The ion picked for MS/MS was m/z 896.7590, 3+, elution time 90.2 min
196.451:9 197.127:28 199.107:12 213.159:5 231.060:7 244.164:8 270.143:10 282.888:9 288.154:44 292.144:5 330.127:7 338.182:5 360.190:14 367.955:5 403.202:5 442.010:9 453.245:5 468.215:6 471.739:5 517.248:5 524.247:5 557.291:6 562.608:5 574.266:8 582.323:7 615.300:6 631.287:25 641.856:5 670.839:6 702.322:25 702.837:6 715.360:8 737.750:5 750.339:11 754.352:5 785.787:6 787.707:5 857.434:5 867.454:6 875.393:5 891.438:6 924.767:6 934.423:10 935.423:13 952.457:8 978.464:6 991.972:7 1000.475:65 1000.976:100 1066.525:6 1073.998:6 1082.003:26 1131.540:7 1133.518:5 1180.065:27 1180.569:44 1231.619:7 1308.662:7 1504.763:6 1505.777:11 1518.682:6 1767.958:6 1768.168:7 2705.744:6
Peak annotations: y2+ = 338.182 | y4+ = 524.247 | y6+ = 750.339 | y8+ = 934.423 | y14+ = 1518.682 | y18++ = 1000.475 | y19++ = 1082.003 | y20++ = 1131.540 | y21++ = 1180.065 | b2+ = 231.060 | b3+ = 330.127 | y13-H2O++ = 702.322 | y18-NH3++ = 991.972 | b20-H2O++ = 1073.998 | internal-PVY = 360.190 | y18++ isotope = 1000.976 | y21++ isotope = 1180.569
Possible identities:
1. DDVPVYPMPRPSTTPTPSPEGEYR [highly likely]
Modifications: none
Molecular formula: C118H178N30O40S
Precursor mass error: +0.5 ppm
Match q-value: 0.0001
Protein: Caspase 9, apoptosis-related cysteine peptidase (CASP9, A0A671TZI4)
Protein positions: 126-149
Neutral mass: 2687.255 Da
Order not shown by the fragments: P7-R10, P11-T16, P17-S18, P19-E20, G21-E22, Y23-R24

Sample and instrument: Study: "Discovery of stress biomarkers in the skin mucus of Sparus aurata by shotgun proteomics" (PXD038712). The sample was prepared from Sparus aurata. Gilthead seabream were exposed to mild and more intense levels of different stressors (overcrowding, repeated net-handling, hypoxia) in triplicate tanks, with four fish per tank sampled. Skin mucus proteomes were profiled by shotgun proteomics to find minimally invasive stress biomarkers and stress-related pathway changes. The protease here was trypsin. Which instrument? Q Exactive.